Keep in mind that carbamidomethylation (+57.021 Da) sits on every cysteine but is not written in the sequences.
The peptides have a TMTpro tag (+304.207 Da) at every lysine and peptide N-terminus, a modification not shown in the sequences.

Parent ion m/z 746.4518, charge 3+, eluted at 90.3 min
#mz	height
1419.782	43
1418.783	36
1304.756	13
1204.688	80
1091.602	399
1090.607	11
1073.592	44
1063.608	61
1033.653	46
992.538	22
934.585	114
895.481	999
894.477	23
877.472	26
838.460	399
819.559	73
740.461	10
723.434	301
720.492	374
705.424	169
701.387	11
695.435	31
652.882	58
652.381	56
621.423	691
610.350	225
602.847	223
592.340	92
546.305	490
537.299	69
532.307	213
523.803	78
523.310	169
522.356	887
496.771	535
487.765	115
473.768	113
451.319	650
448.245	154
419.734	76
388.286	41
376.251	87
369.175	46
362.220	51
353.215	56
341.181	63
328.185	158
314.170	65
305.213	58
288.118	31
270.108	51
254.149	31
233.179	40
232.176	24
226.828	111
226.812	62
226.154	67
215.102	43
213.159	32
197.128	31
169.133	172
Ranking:
  AFSIDGPVLVDVVVAK: 0.99
Modifications: only the fixed ones
Formula: C92[13C]14H175N19[15N]4O28
Precursor mass error: +0.3 ppm
Bonds covered: 14 of 15
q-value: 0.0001
Stretches of unproven order: F2-S3
Peak identities: 451.319 [y1]; 522.356 [y2]; 621.423 [y3]; 720.492 [y4]; 819.559 [y5]; 934.585 [y6]; 1033.653 [y7]; 376.251 [b1]; 610.350 [b3]; 723.434 [b4]; 838.460 [b5]; 895.481 [b6]; 992.538 [b7]; 1091.602 [b8]; 1204.688 [b9]; 1418.783 [b11]; 592.340 [b3-H2O]; 705.424 [b4-H2O]; 877.472 [b6-H2O]; 1073.592 [b8-H2O]; 695.435 [a4]; 1063.608 [a8]; 169.133 [int(PV-CO)]; 197.128 [int(PV)]; 213.159 [int(VL)]; 215.102 [int(VD)]; 254.149 [int(GPV)]; 270.108 [int(DGP)]; 314.170 [int(VDV)]; 328.185 [int(LVD)]; 369.175 [int(DGPV)]; 305.213 [cleaved tag]; 1419.782 [b11 13C]

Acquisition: Proteins were cut into peptides with trypsin. Recorded on Orbitrap Fusion Lumos.